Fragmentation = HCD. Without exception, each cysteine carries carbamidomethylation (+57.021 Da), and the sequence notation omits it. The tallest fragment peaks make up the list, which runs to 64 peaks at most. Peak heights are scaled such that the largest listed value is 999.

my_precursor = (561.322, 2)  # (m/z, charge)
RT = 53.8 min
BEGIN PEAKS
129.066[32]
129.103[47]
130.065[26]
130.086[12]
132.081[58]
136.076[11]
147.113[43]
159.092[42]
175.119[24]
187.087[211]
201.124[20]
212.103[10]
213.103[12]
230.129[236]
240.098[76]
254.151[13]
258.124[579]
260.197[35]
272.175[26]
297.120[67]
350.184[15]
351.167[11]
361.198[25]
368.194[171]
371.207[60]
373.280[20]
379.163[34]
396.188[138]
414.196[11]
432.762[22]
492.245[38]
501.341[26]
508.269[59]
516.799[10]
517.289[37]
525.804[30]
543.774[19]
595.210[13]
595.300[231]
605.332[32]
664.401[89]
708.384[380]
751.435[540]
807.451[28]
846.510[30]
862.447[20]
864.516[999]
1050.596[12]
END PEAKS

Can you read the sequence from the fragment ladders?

For precursor m/z 561.322 and charge 2+: neutral mass 1120.629 Da.

y series, C-terminal end first, starting from the mass of water plus a proton (19.018):
y1 147.113: +128.095 = K
y2 260.197: +113.084 = L/I
y3 373.280: +113.083 = L/I
y4 501.341: +128.061 = Q
y5 664.401: +163.060 = Y
y6 751.435: +87.034 = S
y7 864.516: +113.081 = L/I
y8 1050.596: +186.080 = W
Mass difference, last y ion to MH+: 71.04 = A

The b ions, taken from the N-terminus, build up from a proton (1.007):
b2 258.124: +257.117 = maybe A + W, or E + Q; order not shown
b3 371.207: +113.083 = L/I
b? 862.447: +491.240 = a stretch of undetermined residues
From the end of the b ladder to the whole peptide (MH+, less water): 241.18 = maybe K + L/I; order not shown

With a calculated mass of 1120.628 Da, AWLSYQLLK is the matched peptide. Note that the steps do not separate L from I.

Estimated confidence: high, 99%
Peaks accounted for: y1-H2O 129.103 | y1-NH3 130.086 | immonium Y 136.076 | y1 147.113 | immonium W 159.092 | int. LS 201.124 | a2 230.129 | b2 258.124 | y2 260.197 | b3 371.207 | y3 373.280 | int. SYQ 379.163 | y7^2 432.762 | int. LSYQ 492.245 | y4 501.341 | y8-H2O^2 516.799 | y8-NH3^2 517.289 | y8^2 525.804 | y5 664.401 | y6 751.435 | y7-H2O 846.510 | b7 862.447 | y7 864.516 | y8 1050.596